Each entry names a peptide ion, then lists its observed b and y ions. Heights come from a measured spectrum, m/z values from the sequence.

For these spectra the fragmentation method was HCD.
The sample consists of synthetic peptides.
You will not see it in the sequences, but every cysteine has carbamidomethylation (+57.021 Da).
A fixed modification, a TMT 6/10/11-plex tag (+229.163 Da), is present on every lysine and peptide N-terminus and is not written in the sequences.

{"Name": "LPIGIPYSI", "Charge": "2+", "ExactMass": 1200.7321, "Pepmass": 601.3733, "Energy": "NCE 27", "mz_array": [132.102, 219.134, 343.254, 382.197, 479.250, 553.391, 610.413, 723.497, 983.613, 1070.645], "intensity_array": [20, 140, 70, 20, 470, 30, 170, 999, 90, 10], "assignment": ["y1", "y2", "b1", "y3", "y4", "b3", "b4", "b5", "b7", "b8"]}

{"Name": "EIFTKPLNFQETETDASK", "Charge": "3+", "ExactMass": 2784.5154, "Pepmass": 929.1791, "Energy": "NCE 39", "mz_array": [325.190, 359.213, 376.276, 463.308, 472.297, 534.345, 539.339, 587.865, 619.365, 644.407, 649.372, 701.429, 720.413, 750.419, 774.963, 838.992, 879.462, 903.514, 954.038, 980.510, 1018.559, 1033.562, 1077.671, 1084.086, 1109.552, 1126.596, 1157.620, 1214.162, 1237.611, 1287.808, 1384.679, 1401.851, 1498.722, 1708.859], "intensity_array": [120, 869, 430, 430, 420, 999, 699, 70, 330, 210, 250, 509, 220, 360, 200, 190, 160, 220, 50, 250, 50, 50, 150, 20, 170, 80, 50, 30, 80, 20, 80, 30, 40, 60], "assignment": ["y4^2", "b1", "y1", "y2", "b2", "y3", "b5^2", "b6^2", "b3", "b7^2", "y4", "b8^2", "b4", "y5", "b9^2", "b10^2", "y6", "b11^2", "b12^2", "y7", "b13^2", "y14^2", "b5", "y15^2", "y8", "b15^2", "y16^2", "y17^2", "y9", "b7", "y10", "b8", "y11", "y13"]}

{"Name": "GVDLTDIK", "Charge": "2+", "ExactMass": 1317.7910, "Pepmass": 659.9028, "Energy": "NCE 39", "mz_array": [287.192, 376.276, 386.260, 489.360, 501.287, 604.387, 614.371, 705.434, 715.419, 818.518, 830.446, 933.545, 943.530, 1032.614], "intensity_array": [260, 500, 230, 999, 959, 130, 160, 140, 90, 250, 619, 90, 100, 30], "assignment": ["b1", "y1", "b2", "y2", "b3", "y3", "b4", "y4", "b5", "y5", "b6", "y6", "b7", "y7"]}

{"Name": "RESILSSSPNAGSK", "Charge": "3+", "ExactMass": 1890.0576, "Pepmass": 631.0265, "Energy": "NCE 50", "mz_array": [193.639, 232.158, 258.161, 301.677, 358.219, 376.276, 386.271, 414.761, 458.277, 463.308, 501.793, 515.314, 520.329, 545.309, 591.366, 602.346, 705.409, 715.430, 802.462, 828.514, 889.494, 915.546, 1002.578, 1089.610], "intensity_array": [123, 12, 197, 666, 222, 666, 284, 271, 234, 542, 86, 123, 999, 49, 604, 382, 358, 345, 123, 136, 25, 86, 62, 25], "assignment": ["b1^2", "y2^2", "b2^2", "b3^2", "b4^2", "y1", "b1", "b5^2", "b6^2", "y2", "b7^2", "b2", "y3", "b8^2", "y4", "b3", "y5", "b4", "y6", "b5", "y7", "b6", "b7", "b8"]}

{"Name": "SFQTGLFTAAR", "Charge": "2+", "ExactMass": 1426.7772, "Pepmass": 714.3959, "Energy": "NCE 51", "mz_array": [175.119, 246.156, 317.202, 418.241, 464.271, 565.309, 592.329, 693.377, 735.415, 750.398, 836.462, 863.482], "intensity_array": [999, 100, 909, 90, 649, 70, 579, 290, 120, 799, 60, 140], "assignment": ["y1", "y2", "b1", "y4", "b2", "y5", "b3", "b4", "y7", "b5", "y8", "b6"]}